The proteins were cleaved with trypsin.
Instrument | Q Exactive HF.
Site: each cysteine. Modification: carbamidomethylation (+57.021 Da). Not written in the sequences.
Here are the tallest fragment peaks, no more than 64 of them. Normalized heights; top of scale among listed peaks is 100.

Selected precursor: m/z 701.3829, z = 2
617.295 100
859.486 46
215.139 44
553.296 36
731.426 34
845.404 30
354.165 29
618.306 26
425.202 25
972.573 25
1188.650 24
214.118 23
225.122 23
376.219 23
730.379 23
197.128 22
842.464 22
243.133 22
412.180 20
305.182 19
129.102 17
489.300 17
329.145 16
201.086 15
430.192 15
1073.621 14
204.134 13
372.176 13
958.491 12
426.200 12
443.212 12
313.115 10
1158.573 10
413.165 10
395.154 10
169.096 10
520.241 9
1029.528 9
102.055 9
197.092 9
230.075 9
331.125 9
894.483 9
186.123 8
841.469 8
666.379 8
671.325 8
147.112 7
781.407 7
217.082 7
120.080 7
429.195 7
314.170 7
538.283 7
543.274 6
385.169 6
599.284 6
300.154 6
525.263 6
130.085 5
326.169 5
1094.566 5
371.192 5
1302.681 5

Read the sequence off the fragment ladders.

Given a precursor m/z of 701.3829 and a charge of 2+, the neutral mass equals 1400.751 Da.

We read the y series from the C-terminus, starting from water plus a proton (19.018):
y1 147.112: +128.094 = K
y2 204.134: +57.022 = G
y3 305.182: +101.048 = T
y4 376.219: +71.037 = A
y5 489.300: +113.081 = L/I
y7 731.426: +242.126 = maybe E + L/I, or K + N; order not shown
y8 859.486: +128.060 = Q
y9 972.573: +113.087 = L/I
y10 1073.621: +101.048 = T
y11 1188.650: +115.029 = D
y12 1302.681: +114.031 = N
From: last y ion; to: whole peptide (MH+); difference: 99.08 = V

b series (read from the N-terminus; start 1.007, a proton):
b2 214.118: +213.111 = maybe G + R, or N + V; order not shown
b3 329.145: +115.027 = D
b4 430.192: +101.047 = T
b5 543.274: +113.082 = L/I
b6 671.325: +128.051 = Q

Reading, N- to C-terminus: VNDTLQ{242.126}LATGK (unresolved stretches are given as masses). L stands for leucine or isoleucine, which have the same mass.

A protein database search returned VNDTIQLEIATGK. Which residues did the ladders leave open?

242.126: LE, 242.127 by calculation
Whole peptide: calculated 1400.751 Da, measured 1400.751.

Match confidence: 99%
Peak annotations: y8 = 859.49 | y7 = 731.43 | y9 = 972.57 | y11 = 1188.65 | b2 = 214.12 | y4 = 376.22 | y8-NH3 = 842.46 | b4-H2O = 412.18 | y3 = 305.18 | y1-H2O = 129.10 | y5 = 489.30 | b3 = 329.15 | b4 = 430.19 | y10 = 1073.62 | y2 = 204.13 | internal NDT-H2O = 313.12 | b4-NH3 = 413.17 | immonium E = 102.06 | b2-NH3 = 197.09 | internal NDT = 331.13 | a2 = 186.12 | y8-H2O = 841.47 | b6 = 671.33 | y1 = 147.11 | internal EIA = 314.17 | b5 = 543.27 | b5-H2O = 525.26 | y1-NH3 = 130.09 | internal QLE = 371.19 | y12 = 1302.68
Further peaks fit a co-eluting peptide: EIEALDLPPM(+15.99)EK [z=2] - b2 = 243.13 | b3 = 372.18 | b4 = 443.21 | y4 = 520.24 | y5 = 617.30 | y6 = 730.38 | y7 = 845.40 | y8 = 958.49 | y9 = 1029.53 | y10 = 1158.57